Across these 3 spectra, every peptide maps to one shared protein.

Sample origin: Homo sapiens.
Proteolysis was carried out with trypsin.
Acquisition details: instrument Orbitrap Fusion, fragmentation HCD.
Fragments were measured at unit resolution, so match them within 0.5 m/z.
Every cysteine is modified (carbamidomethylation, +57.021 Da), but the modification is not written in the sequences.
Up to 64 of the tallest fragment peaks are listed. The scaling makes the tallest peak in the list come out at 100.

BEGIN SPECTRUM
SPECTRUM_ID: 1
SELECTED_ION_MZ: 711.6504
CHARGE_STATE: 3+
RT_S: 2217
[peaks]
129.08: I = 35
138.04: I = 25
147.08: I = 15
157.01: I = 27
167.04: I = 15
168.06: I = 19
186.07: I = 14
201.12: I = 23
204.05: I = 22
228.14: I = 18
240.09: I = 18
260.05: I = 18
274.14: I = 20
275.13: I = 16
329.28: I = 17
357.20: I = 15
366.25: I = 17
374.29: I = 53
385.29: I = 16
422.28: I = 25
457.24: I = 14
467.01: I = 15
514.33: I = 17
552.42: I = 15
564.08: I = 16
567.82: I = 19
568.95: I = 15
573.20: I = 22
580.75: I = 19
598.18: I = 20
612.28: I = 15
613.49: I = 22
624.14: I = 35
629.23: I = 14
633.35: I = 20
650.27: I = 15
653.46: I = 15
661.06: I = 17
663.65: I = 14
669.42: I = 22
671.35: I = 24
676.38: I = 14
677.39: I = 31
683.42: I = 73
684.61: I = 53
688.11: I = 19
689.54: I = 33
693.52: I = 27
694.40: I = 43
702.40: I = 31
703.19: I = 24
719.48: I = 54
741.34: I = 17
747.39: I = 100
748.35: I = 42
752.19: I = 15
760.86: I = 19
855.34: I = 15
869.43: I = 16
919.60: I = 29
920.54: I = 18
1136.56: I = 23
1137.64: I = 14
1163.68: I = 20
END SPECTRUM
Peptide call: GVAEQQQQQGCGDPEVM[Oxidation]QK 99%
Peak annotations:
a(2) or y(1)-H2O 129.08
y(1) 147.08
b(2) 157.01
b(3) 228.14
a(4) 329.28
b(4) 357.20
y(6)^2 374.29
y(3) 422.28
b(6) 613.49
y(5) 650.27
b(7) 741.34
y(6) 747.39
y(6)+i 748.35
y(13)^2 760.86
b(8) 869.43
y(8) 919.60
y(8)+i 920.54
y(10) 1136.56
y(10)+i 1137.64

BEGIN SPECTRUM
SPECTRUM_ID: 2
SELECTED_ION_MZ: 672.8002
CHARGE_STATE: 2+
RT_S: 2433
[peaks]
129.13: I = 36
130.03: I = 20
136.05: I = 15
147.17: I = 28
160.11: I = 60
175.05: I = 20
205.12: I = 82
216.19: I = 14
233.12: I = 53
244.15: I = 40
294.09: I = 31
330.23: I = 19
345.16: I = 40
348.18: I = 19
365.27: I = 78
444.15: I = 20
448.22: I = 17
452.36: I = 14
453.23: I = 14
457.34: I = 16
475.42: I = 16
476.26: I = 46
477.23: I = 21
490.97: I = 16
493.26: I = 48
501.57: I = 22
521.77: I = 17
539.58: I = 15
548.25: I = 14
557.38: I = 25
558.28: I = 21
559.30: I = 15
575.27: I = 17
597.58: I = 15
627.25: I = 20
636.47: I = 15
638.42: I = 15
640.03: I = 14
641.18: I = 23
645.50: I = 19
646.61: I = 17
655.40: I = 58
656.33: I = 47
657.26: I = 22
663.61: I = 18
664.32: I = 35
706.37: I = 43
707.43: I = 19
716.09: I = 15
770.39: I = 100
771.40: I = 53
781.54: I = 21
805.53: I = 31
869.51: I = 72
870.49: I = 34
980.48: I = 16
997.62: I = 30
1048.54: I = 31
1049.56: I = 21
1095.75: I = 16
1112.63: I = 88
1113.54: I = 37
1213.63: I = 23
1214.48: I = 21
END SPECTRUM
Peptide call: MTDQVNYQAM[Oxidation]K 99%
Peak annotations:
y(1)-H2O 129.13
imm(Y) 136.05
y(1) 147.17
a(2) 205.12
b(2) 233.12
y(2) 294.09
b(3)-H2O 330.23
b(3) 348.18
y(3) 365.27
a(4) 448.22
b(4) 476.26
y(4) 493.26
b(5) 575.27
y(5) 656.33
y(5)+i 657.26
y(6) 770.39
y(6)+i 771.40
y(7) 869.51
y(7)+i 870.49
b(8) 980.48
y(8) 997.62
y(9) 1112.63
y(9)+i 1113.54
y(10) 1213.63
y(10)+i 1214.48

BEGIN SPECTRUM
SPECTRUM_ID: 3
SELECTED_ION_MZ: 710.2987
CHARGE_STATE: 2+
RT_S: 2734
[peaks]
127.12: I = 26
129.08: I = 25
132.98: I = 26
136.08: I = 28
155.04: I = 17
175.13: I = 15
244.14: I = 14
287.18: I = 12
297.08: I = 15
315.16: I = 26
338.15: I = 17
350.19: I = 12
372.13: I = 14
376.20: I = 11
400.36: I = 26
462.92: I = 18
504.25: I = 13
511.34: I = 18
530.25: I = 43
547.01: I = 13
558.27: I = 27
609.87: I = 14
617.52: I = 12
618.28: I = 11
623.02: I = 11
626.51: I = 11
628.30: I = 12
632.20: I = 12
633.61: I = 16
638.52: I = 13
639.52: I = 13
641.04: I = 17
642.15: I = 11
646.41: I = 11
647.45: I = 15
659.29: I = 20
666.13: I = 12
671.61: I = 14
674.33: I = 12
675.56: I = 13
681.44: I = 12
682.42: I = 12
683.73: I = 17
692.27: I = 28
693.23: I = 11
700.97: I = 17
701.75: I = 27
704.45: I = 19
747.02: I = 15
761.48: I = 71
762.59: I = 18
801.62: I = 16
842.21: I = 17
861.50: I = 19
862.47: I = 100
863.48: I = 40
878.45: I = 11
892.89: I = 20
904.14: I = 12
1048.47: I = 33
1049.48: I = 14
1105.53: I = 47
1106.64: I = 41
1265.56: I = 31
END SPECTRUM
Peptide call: GPCGWTGGSCPQR 99%
Peak annotations:
a(2) 127.12
b(2) 155.04
y(1) 175.13
a(3) 287.18
b(3)-H2O 297.08
b(3) 315.16
b(4) 372.13
y(3) 400.36
a(5) 530.25
b(5) 558.27
y(5) 647.45
b(6) 659.29
y(6) 704.45
y(7) 761.48
y(7)+i 762.59
y(8) 862.47
y(8)+i 863.48
y(9) 1048.47
y(9)+i 1049.48
y(10) 1105.53
y(10)+i 1106.64
y(11) 1265.56

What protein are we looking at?
Multimerin-1 (MMRN1, Q13201).

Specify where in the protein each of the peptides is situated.
GPCGWTGGSCPQR (236-248), GVAEQQQQQGCGDPEVMQK (305-323), MTDQVNYQAMK (324-334).

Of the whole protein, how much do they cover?
43 of 1228 residues, which is 4%.